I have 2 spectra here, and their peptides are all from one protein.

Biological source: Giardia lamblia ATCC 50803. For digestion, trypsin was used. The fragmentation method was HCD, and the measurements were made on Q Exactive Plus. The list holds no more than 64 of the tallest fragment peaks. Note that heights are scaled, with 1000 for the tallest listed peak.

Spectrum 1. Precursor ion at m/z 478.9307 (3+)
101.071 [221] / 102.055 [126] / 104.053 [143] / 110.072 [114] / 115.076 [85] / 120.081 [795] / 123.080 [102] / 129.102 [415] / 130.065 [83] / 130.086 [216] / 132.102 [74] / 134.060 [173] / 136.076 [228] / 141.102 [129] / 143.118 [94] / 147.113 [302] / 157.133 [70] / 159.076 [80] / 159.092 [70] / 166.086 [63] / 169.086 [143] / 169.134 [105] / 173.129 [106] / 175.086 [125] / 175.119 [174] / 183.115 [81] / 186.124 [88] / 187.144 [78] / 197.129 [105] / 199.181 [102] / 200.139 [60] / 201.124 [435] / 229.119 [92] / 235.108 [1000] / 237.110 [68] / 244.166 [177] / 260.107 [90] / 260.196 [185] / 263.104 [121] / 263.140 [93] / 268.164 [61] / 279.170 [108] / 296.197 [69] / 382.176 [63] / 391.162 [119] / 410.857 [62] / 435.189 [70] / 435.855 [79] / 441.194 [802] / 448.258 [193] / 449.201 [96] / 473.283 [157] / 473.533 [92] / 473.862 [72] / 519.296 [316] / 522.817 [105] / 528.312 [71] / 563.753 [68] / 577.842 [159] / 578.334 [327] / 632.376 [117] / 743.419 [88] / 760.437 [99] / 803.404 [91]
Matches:
  DFQVK(cam)QIAGMLK: strong
What each peak is: 101.071: immonium Q, 104.053: immonium M, 120.081: immonium F, 129.102: y1-H2O, 130.086: y1-NH3, 147.113: y1, 235.108: a2, 260.107: int(AGM), 260.196: y2, 263.104: b2, 391.162: b3, 448.258: y4, 473.283: y8^2, 519.296: y5, 522.817: y9^2, 578.334: y10-NH3^2, 632.376: y6, 743.419: y7-NH3, 760.437: y7, 803.404: b6

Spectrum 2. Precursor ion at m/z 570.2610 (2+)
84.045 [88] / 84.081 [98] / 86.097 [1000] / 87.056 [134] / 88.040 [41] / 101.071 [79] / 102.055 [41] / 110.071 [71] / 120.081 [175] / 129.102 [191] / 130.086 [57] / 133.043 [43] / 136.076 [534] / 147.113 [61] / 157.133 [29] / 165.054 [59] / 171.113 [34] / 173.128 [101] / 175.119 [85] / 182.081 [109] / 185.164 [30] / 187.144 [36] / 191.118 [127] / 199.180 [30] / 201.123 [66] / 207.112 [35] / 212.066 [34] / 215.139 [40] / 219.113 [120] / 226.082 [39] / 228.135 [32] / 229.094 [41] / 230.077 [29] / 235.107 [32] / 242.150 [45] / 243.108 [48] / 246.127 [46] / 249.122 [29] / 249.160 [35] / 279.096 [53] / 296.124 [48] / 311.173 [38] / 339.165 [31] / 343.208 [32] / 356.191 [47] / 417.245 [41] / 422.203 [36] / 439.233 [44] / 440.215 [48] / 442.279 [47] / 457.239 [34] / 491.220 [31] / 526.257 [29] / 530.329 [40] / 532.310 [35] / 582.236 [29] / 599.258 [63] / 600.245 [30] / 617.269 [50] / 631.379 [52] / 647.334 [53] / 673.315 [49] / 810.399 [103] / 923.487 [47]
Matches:
  QNLTC(cam)INNY: very strong
What each peak is: 84.045: immonium Q-NH3, 86.097: immonium L/I, 87.056: immonium N, 101.071: a1, 133.043: immonium C(cam), 136.076: immonium Y, 182.081: y1, 187.144: int(LT-CO), 215.139: int(LT), 226.082: b2-NH3, 228.135: int(NL), 229.094: int(NN), 243.108: b2, 279.096: y2-NH3, 296.124: y2, 339.165: b3-NH3, 356.191: b3, 439.233: b4-H2O, 440.215: b4-NH3, 457.239: b4, 599.258: b5-H2O, 600.245: b5-NH3, 617.269: b5

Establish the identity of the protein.
Elongation factor 1-gamma (GL50803_0012102, A8BFR0, Giardia intestinalis).

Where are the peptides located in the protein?
DFQVKQIAGMLK (43-54), QNLTCINNY (121-129).

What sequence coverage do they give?
They cover 5% of the protein, 21 of its 402 residues.